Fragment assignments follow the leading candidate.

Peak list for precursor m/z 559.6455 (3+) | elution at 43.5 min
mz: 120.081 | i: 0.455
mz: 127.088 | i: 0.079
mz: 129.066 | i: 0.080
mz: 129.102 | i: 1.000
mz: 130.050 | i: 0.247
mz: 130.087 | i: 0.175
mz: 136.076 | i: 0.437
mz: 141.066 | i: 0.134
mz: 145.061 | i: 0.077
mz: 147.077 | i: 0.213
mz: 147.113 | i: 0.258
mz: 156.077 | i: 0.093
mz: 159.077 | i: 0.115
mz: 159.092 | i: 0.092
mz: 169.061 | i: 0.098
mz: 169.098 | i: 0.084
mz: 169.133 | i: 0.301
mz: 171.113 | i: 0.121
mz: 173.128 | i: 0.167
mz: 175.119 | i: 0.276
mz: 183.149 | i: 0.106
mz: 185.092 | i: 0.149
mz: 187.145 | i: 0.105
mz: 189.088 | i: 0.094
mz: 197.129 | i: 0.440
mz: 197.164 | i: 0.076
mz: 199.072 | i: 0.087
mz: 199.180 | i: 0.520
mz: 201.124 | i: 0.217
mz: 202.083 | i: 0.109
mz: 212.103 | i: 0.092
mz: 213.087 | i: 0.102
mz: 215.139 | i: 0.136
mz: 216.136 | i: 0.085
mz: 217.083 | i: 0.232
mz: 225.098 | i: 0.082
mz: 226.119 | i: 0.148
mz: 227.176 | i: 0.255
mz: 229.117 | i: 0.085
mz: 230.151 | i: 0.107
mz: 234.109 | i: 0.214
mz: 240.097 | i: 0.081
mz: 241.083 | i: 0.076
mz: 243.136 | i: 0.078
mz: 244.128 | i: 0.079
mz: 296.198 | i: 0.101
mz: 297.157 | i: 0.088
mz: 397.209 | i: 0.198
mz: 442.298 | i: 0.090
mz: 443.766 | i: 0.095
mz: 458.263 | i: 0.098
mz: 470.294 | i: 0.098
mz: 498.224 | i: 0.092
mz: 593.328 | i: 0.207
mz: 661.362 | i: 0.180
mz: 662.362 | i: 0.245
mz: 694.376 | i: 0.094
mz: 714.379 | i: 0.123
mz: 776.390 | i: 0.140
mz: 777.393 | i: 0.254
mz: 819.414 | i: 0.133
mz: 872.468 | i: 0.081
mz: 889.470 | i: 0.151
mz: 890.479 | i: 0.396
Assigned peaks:
mz,ion
147.113,y(1) +K
397.209,y(3) +YS
593.328,y(5) +PV
694.376,y(6) +T
470.294,b(4)
129.102,y(1)-18
130.087,y(1)-17
216.136,y(2)-18
442.298,a(4)
136.076,immonium Y
Interpretation: KVLEQLSGQTPVYSK, probability 0.85
Modifications: none
Formula: C75H125N19O24
Calculated mass: 1675.9145 Da
Error: +0.1 ppm
Matched intensity: 24%
Backbone bonds with an ion: 5 of 14
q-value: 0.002
Observed mass: 1675.915 Da
Peptide ends: one end was not made by the enzyme

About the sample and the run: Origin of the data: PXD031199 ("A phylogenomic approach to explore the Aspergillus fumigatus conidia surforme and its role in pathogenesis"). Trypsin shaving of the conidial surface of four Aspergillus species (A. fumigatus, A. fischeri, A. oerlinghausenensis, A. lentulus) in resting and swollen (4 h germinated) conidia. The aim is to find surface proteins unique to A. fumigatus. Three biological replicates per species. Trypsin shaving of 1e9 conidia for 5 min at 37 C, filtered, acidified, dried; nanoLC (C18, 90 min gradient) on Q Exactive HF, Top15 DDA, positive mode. Recorded for this sample: material: conidial surface peptides (trypsin shaving); medium: potato dextrose agar. The proteins had been digested by trypsin. Analysis was carried out on Q Exactive HF.